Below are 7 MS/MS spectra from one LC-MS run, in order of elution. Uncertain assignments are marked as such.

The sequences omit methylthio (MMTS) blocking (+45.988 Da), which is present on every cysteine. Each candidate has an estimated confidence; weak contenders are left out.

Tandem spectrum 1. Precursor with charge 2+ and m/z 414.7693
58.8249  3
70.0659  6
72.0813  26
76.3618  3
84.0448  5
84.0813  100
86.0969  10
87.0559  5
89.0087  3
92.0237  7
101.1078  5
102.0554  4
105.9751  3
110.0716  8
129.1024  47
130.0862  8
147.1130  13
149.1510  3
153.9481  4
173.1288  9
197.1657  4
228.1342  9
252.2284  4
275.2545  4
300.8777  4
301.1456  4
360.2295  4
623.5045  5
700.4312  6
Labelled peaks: 147.11: y1 +K, 360.23: y3 +NV, 700.43: y6 +LNL, 129.10: y1-H2O, 130.09: y1-NH3, 101.11: a1, 72.08: immonium V, 84.08: immonium K-NH3, 86.10: immonium L/I, 87.06: immonium N
Interpretation: KLNLNVK [0.35]
Precursor neutral mass: 827.524 Da

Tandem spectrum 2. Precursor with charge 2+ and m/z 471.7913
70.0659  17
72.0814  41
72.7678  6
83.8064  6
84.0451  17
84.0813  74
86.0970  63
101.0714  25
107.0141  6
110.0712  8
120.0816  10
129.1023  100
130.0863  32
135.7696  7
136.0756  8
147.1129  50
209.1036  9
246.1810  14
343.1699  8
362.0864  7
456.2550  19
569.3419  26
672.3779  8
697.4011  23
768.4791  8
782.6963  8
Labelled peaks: 147.11: y1 +K, 246.18: y2 +V, 343.17: b3 +RGE, 456.26: b4 +I, 569.34: b5 +I, 697.40: b6 +Q, 129.10: y1-H2O, 130.09: y1-NH3, 72.08: immonium V, 84.05: immonium E-H2O, 84.08: immonium K-NH3, 86.10: immonium L/I, 101.07: immonium Q
Interpretation: RGEIIQVK [0.90]
PTMs: none
Precursor error: +2.4 ppm
Bonds covered: 5 of 7
Precursor neutral mass: 941.568 Da

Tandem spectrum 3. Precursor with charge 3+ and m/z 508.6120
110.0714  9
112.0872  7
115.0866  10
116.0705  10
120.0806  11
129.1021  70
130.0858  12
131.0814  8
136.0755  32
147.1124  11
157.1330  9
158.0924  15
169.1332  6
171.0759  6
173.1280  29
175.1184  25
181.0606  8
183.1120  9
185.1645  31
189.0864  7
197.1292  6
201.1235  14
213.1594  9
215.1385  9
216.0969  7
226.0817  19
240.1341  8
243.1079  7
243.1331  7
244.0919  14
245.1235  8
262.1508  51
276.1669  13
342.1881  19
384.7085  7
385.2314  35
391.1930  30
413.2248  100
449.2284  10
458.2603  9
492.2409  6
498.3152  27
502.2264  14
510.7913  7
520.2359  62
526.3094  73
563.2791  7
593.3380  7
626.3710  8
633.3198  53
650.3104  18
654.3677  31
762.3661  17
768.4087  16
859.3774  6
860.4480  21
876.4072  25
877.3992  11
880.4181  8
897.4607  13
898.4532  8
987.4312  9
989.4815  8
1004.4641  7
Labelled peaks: -
Interpretation: no peptide assigned
Precursor neutral mass: 1522.814 Da

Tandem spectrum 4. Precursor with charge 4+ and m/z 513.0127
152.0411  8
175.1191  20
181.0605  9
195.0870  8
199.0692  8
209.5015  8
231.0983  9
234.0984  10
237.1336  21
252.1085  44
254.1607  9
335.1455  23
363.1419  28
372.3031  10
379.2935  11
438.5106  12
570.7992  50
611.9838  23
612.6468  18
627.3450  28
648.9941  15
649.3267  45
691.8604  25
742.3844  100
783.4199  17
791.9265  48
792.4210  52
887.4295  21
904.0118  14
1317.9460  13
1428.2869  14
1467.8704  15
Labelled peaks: -
Interpretation: no reliable match
Precursor neutral mass: 2048.022 Da

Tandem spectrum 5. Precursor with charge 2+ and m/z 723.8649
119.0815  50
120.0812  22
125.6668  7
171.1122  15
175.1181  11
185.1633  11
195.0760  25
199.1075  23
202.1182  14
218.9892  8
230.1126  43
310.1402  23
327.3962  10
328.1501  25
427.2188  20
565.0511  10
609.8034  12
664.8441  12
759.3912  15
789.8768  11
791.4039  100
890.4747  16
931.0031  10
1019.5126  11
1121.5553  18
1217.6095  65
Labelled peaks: -
Interpretation: unidentified
Precursor neutral mass: 1445.715 Da

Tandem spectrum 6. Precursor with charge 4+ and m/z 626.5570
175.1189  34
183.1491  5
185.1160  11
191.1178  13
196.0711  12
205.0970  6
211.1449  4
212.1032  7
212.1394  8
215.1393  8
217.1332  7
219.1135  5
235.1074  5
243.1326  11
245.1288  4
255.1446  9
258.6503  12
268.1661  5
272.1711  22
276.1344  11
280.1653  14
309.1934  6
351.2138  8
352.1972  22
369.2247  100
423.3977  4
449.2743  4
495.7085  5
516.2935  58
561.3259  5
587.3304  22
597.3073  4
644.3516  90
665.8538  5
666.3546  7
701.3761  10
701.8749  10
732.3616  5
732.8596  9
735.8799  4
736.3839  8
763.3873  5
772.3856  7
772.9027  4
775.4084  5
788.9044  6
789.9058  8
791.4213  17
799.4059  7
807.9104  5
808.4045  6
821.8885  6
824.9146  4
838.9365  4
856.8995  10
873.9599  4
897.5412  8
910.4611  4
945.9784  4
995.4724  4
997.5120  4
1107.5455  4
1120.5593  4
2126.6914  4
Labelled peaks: 175.12: y1 +R, 644.35: y10++, 701.87: y11++ +D, 245.13: b2 +IM, 1107.55: b19++, 217.13: a2
Interpretation: IMSSEDNARPDRNVREMLVDR [0.60]
Precursor neutral mass: 2502.199 Da

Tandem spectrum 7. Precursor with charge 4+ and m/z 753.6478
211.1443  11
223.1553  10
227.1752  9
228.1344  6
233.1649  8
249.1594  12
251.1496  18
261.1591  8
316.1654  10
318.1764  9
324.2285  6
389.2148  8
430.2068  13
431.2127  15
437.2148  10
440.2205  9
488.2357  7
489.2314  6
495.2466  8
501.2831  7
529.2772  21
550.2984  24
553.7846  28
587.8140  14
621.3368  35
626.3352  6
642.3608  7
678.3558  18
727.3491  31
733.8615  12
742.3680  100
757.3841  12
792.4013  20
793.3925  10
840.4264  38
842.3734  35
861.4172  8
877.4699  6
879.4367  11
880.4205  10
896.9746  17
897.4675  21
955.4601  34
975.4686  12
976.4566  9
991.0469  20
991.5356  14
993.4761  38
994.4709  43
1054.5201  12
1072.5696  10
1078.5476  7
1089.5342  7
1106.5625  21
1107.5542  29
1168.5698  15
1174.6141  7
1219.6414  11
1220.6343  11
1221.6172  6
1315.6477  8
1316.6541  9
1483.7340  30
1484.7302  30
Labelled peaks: -
Interpretation: unknown
Precursor neutral mass: 3010.562 Da

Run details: Derived from Diaphorina citri. The proteins had been digested by trypsin. The spectra were recorded on Q Exactive.